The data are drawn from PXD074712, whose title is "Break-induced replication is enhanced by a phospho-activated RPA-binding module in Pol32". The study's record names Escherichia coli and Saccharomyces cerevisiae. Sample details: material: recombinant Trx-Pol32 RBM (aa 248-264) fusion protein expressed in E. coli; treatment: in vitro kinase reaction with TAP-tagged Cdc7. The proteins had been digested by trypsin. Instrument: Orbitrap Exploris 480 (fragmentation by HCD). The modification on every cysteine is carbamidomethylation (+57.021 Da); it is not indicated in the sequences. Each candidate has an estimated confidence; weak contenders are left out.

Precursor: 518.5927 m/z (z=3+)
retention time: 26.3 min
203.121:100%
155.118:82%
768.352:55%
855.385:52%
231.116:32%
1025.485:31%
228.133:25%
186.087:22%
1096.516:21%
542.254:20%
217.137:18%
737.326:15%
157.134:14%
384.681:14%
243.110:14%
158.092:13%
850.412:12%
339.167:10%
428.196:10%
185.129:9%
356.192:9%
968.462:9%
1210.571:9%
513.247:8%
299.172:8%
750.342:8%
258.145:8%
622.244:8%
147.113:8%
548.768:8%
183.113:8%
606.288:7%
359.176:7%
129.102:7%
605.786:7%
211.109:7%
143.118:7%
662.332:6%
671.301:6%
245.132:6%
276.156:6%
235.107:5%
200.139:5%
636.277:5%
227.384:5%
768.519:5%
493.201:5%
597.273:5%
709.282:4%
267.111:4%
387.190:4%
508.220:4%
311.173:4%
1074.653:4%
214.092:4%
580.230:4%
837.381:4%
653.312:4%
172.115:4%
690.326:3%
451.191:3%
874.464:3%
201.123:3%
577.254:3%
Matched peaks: 147.113 (y1+ +K), 276.156 (y2+ +E), 542.254 (y4+ +HE), 671.301 (y5+ +E), 768.352 (y6+ +P), 384.681 (y6++), 855.385 (y7+ +S), 428.196 (y7++), 968.462 (y8+ +L), 1025.485 (y9+ +G), 513.247 (y9++), 1096.516 (y10+ +A), 548.768 (y10++), 1210.571 (y11+ +N), 605.786 (y11++), 662.332 (y12++ +L), 231.116 (b2+ +VM), 129.102 (y1-H2O+), 258.145 (y2-H2O+), 387.190 (y3-H2O+), 750.342 (y6-H2O+), 837.381 (y7-H2O+), 597.273 (y11-NH3++), 203.121 (a2+), 158.092 (NA-CO internal), 183.113 (LS-H2O internal), 186.087 (NA internal), 200.139 (LN-CO internal), 201.123 (LS internal), 217.137 (ML-CO internal), 228.133 (LN internal), 243.110 (NAG internal), 245.132 (ML internal), 267.111 (EH internal), 299.172 (LNA internal), 356.192 (LNAG internal), 359.176 (MLN internal), 451.191 (SPEH internal), 493.201 (PEHE internal), 622.244 (PEHEE internal), 606.288 (y11++ M+1)
Candidate: VMLNAGLSPEHEEK
Estimated confidence: 0.99
Not ruled out: none close
PTMs: none; Elemental formula: C66H108N18O23S; Precursor mass error: +0.5 ppm; Explained intensity: 74%; Bonds covered: 11 of 13; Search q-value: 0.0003; Organism: Escherichia coli
Likely co-fragmented peptide: ALITQDMSR [z=2] - 185.129 (b2+), 508.220 (y4+), 636.277 (y5+), 737.326 (y6+), 850.412 (y7+)